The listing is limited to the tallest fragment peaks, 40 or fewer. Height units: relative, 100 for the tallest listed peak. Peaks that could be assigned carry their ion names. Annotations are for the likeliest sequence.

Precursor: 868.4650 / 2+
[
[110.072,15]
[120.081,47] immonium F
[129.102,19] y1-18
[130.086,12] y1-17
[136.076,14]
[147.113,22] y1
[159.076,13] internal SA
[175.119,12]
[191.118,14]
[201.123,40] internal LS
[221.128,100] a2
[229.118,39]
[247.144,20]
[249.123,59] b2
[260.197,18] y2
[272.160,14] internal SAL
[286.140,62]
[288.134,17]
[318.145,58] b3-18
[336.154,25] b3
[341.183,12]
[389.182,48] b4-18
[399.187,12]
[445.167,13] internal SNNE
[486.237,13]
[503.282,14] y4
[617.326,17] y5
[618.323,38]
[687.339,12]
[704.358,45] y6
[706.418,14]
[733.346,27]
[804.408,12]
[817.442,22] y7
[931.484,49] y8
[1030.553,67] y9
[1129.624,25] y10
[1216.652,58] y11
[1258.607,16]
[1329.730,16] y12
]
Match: TFSALSVVNLSNNEIK [0.99]
Formula: C76H126N20O26; Monoisotopic mass: 1734.9152 Da; Intensity explained: 70%; Cleavages seen: 13 of 15; Observed mass: 1734.915 Da; Stretches of unproven order: T1-F2, N13-E14

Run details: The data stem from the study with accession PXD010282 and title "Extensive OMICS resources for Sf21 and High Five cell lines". Organisms in this study: Spodoptera frugiperda and Trichoplusia ni. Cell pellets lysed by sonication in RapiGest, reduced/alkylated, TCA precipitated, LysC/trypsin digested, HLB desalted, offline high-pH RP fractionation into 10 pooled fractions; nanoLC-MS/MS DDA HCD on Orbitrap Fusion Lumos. The sample: strain: Sf21; material: cells; extract: tryptic peptides, high pH reversed-phase prefractionated; method: MaxQuant Andromeda peak list, HCD FTMS. The digest was prepared with trypsin. Note that fragments of known charge are reported as if singly charged.